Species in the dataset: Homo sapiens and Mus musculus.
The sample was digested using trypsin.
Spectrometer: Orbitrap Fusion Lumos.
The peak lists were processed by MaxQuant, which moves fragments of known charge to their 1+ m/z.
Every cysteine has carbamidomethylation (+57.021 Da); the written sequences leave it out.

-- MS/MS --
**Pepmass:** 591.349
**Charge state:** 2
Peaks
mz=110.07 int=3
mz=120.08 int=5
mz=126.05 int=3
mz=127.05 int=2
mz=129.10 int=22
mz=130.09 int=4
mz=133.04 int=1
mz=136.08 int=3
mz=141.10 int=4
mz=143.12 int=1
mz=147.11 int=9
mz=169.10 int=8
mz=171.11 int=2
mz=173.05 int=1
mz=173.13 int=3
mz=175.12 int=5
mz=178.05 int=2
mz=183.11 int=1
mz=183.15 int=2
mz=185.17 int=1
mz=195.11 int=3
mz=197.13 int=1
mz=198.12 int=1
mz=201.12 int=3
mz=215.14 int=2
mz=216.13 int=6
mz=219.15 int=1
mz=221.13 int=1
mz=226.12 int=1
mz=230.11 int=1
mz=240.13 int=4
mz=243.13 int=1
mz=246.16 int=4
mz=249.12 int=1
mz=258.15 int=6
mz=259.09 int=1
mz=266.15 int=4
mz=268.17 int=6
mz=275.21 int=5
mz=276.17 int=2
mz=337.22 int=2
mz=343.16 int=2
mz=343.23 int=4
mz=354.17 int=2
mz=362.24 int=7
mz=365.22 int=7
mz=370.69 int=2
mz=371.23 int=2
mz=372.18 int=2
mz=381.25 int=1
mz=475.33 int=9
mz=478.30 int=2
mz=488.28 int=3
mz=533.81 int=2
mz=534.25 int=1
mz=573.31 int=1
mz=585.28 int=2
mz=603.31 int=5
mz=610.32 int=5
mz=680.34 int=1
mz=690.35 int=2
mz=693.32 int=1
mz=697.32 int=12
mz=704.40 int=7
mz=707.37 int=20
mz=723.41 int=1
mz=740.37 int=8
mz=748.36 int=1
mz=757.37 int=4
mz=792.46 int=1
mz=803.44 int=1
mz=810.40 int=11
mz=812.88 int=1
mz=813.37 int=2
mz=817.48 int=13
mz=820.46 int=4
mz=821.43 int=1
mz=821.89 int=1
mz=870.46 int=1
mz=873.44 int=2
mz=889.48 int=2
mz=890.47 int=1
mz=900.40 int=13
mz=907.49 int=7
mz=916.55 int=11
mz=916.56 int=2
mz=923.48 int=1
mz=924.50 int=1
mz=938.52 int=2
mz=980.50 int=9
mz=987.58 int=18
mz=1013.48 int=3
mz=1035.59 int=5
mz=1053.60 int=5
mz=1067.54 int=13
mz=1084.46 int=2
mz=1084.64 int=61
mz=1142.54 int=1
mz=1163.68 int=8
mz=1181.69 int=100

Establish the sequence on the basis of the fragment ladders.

Since the precursor at m/z 591.349 has charge 2+, its neutral mass is 1180.683 Da.

The y ladder begins at 19.018 (water plus a proton) and is read from the C-terminus:
y1 147.11: +128.09 = K
y2 275.21: +128.10 = K
y3 362.24: +87.03 = S
y4 475.33: +113.09 = L/I
y6 704.40: +229.07 = possibly D + N (order not shown)
y7 817.48: +113.08 = L/I
y8 916.55: +99.07 = V
y9 987.58: +71.03 = A
y10 1084.64: +97.06 = P
Final y -> MH+: 97.05 = P

For the b series, read from the N-terminus and start from a proton (1.007):
b2 195.11: +194.10 = tentatively P + P
b3 266.15: +71.04 = A
b4 365.22: +99.07 = V
b5 478.30: +113.08 = L/I
b7 707.37: +229.07 = possibly D + N (order not shown)
b8 820.46: +113.09 = L/I
b9 907.49: +87.03 = S
b10 1035.59: +128.10 = K
The gap from the last b ion to the whole peptide (MH+, less water) is 128.09, which corresponds to K

These steps get as far as PPAVL(229.07 Da)LSKK, leaving the gaps open. L = Leu or Ile.

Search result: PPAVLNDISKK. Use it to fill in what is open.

Gap 229.07 -> ND (229.070)
Peptide mass: 1180.682 Da (calculated).

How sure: 0.99
Fragment assignments:
y1: 147.11
y2: 275.21
y3: 362.24
y4: 475.33
y6: 704.40
y7: 817.48
y8: 916.55
y9: 987.58
y10: 1084.64
b2: 195.11
b3: 266.15
b4: 365.22
b5: 478.30
b7: 707.37
b8: 820.46
b9: 907.49
b10: 1035.59
y1-H2O: 129.10
y1-NH3: 130.09
y10-H2O(2+): 533.81
b7-NH3: 690.35
b9-H2O: 889.48
b9-NH3: 890.47
a4: 337.22
a8: 792.46
prec: 1181.69
int PAV: 268.17
int LND: 343.16
int PAVLND: 610.32